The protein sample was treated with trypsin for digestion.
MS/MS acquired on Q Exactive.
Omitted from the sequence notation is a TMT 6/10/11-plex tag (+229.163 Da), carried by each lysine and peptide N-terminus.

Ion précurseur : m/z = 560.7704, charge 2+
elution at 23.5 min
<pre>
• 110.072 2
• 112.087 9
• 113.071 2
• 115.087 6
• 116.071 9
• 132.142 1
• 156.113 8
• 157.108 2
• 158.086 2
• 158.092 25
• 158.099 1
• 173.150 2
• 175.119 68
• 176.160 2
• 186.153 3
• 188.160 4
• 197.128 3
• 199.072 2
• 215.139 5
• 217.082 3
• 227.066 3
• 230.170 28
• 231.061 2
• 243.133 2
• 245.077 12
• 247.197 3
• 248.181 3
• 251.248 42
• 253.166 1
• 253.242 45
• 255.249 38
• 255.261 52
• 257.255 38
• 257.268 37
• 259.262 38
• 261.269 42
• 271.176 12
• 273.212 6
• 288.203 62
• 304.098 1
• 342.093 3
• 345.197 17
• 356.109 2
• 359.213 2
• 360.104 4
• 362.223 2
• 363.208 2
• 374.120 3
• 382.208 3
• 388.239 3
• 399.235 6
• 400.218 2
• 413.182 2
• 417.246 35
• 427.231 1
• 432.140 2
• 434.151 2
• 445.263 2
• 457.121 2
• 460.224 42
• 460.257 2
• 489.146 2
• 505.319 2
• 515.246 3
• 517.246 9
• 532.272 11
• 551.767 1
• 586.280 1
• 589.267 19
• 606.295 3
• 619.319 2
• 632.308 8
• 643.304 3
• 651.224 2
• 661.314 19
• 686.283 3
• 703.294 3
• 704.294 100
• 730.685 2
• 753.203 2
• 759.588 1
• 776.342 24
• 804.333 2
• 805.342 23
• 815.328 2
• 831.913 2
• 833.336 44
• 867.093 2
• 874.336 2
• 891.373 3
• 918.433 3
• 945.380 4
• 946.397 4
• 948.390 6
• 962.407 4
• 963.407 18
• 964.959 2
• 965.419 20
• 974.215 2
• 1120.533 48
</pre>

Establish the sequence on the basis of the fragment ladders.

With a charge of 2+, the precursor at m/z 560.7704 amounts to 1119.526 Da as a neutral molecule.

y series read C-terminus first; origin at water plus a proton (19.018):
y1 175.119: +156.101 = R
y2 288.203: +113.084 = L/I
y3 417.246: +129.043 = E
y4 532.272: +115.026 = D
y5 661.314: +129.042 = E
y6 776.342: +115.028 = D
From the last y ion to the whole peptide (MH+): 344.19 = D with the terminal +229.16

b ladder as read from the N-terminus, with a proton (1.007) as the base:
b1 345.197: +344.190 = D with the terminal +229.16
b2 460.224: +115.027 = D
b3 589.267: +129.043 = E
b4 704.294: +115.027 = D
b5 833.336: +129.042 = E
Going from the last b ion to the whole peptide (MH+ minus water): 269.19 = a gap that could be L/I + R

Record: peptide DDEDELR, matched; mass 1119.525 Da, calculated. These steps cannot tell L from I.

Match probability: 99%
Assigned peaks:
y1: 175.12
y2: 288.20
y3: 417.25
y4: 532.27
y5: 661.31
y6: 776.34
b1: 345.20
b2: 460.22
b3: 589.27
b4: 704.29
b5: 833.34
y1-H2O: 157.11
y1-NH3: 158.09
y2-NH3: 271.18
y3-H2O: 399.24
y3-NH3: 400.22
y4-NH3: 515.25
y5-H2O: 643.30
b4-H2O: 686.28
b5-H2O: 815.33
a5: 805.34
prec-H2O(2+): 551.77
prec: 1120.53
int. EL-CO: 215.14
int. DE-CO: 217.08
int. DE-H2O: 227.07
int. EL: 243.13
int. DE: 245.08
int. DED-H2O: 342.09
int. EDE-H2O: 356.11
int. DED: 360.10
int. EDE: 374.12
int. DEDE: 489.15
imm(R-NH3): 112.09
tag ion: 230.17